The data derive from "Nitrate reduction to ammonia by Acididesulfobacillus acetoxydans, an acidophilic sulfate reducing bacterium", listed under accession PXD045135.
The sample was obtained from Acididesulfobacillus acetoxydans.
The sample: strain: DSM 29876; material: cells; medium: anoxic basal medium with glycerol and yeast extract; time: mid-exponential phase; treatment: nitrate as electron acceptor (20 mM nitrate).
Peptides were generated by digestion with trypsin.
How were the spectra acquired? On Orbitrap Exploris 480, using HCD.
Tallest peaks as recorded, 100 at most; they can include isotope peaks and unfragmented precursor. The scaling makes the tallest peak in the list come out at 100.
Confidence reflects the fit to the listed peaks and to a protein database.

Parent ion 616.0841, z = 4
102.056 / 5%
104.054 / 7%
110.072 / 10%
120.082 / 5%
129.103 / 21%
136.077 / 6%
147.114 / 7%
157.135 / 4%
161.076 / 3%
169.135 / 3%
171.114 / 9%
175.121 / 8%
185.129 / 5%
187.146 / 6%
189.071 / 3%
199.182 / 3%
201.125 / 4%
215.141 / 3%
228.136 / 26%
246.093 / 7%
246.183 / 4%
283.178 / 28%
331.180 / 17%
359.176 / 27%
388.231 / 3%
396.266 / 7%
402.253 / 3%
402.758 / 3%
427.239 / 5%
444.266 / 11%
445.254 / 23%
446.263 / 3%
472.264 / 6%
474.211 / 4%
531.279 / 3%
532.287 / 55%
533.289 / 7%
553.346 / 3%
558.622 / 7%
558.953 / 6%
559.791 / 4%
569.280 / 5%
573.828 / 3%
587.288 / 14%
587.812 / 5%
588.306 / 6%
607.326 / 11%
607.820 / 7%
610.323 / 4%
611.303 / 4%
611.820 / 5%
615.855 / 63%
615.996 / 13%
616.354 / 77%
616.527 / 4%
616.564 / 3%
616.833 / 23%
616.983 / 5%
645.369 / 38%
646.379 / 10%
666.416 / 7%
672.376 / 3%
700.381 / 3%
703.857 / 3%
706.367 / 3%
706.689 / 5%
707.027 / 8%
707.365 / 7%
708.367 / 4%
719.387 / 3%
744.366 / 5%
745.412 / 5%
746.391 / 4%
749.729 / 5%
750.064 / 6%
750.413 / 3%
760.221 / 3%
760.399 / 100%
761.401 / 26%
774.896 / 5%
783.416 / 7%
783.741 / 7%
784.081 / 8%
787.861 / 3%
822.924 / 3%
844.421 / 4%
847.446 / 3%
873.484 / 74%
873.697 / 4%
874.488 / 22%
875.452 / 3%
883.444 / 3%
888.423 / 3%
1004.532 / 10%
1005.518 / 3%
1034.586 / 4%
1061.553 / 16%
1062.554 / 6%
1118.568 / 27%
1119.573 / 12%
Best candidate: ITKGEGKEEDLDTLEHLAHVVK, probability 90%
Theoretical neutral mass: 2460.2860 Da | From protein: NADH:ubiquinone reductase (H+-translocating) (DEACI_0615, A0A8S0WF70) | Measured neutral mass: 2460.307 Da
Annotation: immonium E 102.056; immonium H 110.072; y1-H2O 129.103; y1 147.114; a2 187.146; b2 215.141; y2 246.183; y7 2+ 402.253; y7 2+ 13C 402.758; y5 553.346; y10 2+ 573.828; y21 4+ 587.812; precursor-NH3 4+ 611.820; b19 3+ 706.367; y19 3+ 707.027; y19 3+ 13C 707.365; y13 2+ 745.412; y20 3+ 749.729; y20 3+ 13C 750.064; y21 3+ 783.416
Further peaks fit a co-eluting peptide: LGGMLDLSGGGVR/2 at m/z 616.33, with b2 171.114; y1 175.121; b3 228.136; b4 359.176; y4 388.231; y5 445.254; b5 472.264; y6 532.287; b6 587.288; b7 700.381; y8 760.399; y9 873.484; y10 1004.532; y11 1061.553; y12 1118.568